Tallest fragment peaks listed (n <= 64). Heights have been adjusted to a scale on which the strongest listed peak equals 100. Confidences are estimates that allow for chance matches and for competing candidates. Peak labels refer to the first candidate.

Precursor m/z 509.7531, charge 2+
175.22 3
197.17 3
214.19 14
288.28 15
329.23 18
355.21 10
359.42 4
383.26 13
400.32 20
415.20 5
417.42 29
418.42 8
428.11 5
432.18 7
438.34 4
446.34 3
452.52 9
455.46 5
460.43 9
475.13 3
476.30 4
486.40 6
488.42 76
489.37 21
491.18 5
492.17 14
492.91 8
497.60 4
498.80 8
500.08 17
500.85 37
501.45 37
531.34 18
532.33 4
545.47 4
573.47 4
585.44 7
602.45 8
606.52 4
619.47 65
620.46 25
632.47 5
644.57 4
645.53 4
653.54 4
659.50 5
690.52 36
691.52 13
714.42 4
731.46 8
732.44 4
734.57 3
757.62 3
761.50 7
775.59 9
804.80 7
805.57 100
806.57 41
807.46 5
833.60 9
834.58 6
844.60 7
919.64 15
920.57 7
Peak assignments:
mz,ion
175.22,y1
197.17,b2-NH3
214.19,b2
288.28,y2
329.23,b3
383.26,b4-NH3
400.32,b4
417.42,y3
418.42,y3 M+1
460.43,y8²⁺
488.42,y4
489.37,y4 M+1
500.85,p-H2O²⁺
531.34,b5
532.33,b5 M+1
585.44,b6-NH3
602.45,b6 or y5-NH3
619.47,y5
620.46,y5 M+1
690.52,y6
691.52,y6 M+1
714.42,b7-NH3
731.46,b7
732.44,b7 M+1
805.57,y7
806.57,y7 M+1
844.60,b8
919.64,y8
920.57,y8 M+1
Assignment: VNDAMAELR (confident)
Modifications: none
Error: +0.3 ppm
Explained intensity: 72%
Bonds covered: 8 of 8
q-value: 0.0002
Measured neutral mass: 1017.492 Da

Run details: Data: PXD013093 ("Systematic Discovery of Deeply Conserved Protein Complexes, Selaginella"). Taxon: Selaginella moellendorffii. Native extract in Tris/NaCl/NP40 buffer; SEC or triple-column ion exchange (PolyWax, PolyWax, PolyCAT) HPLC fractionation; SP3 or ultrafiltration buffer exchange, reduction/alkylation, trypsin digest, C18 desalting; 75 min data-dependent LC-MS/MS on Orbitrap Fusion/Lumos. The sample: run type: fraction series; material: green tissue; extract: native protein extract, size exclusion chromatography; fraction: SEC fraction 05. The sample was digested using trypsin. The mass spectrometer was Orbitrap Fusion Lumos. MS2 resolution: low (0.5 m/z tolerance).